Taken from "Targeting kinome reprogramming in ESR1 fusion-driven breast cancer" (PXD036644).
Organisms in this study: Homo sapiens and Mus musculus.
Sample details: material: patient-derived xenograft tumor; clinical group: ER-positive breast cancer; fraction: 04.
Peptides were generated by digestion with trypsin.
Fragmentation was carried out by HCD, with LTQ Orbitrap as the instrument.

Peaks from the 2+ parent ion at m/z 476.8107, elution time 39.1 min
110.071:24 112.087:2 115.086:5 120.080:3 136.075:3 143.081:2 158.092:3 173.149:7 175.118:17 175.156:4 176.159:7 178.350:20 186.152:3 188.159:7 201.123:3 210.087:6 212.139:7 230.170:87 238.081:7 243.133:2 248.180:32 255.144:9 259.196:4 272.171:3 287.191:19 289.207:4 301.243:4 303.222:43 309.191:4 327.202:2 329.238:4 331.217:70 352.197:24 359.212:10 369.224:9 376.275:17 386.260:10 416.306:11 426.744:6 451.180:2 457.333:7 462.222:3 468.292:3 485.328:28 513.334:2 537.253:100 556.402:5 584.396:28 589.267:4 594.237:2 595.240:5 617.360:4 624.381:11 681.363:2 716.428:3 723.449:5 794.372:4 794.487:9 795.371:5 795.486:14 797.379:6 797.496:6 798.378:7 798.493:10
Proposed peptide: [TMT6plex]-VGVVPPR (confident, 99%)
Mods: a TMT 6/10/11-plex tag on the N-terminus; Calculated mass: 951.6068 Da; Matched intensity: 33%; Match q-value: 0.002; Measured neutral mass: 951.607 Da; Order not shown by the fragments: none
Fragment ions:
mz,ion
112.087,imm. R-NH3
158.092,y1-NH3
175.118,y1
230.170,cleaved tag
255.144,y2-NH3
272.171,y2
301.243,a1
329.238,b1
352.197,y3-NH3
369.224,y3
386.260,b2
457.333,a3
468.292,y4
485.328,b3
556.402,a4
584.396,b4
624.381,y6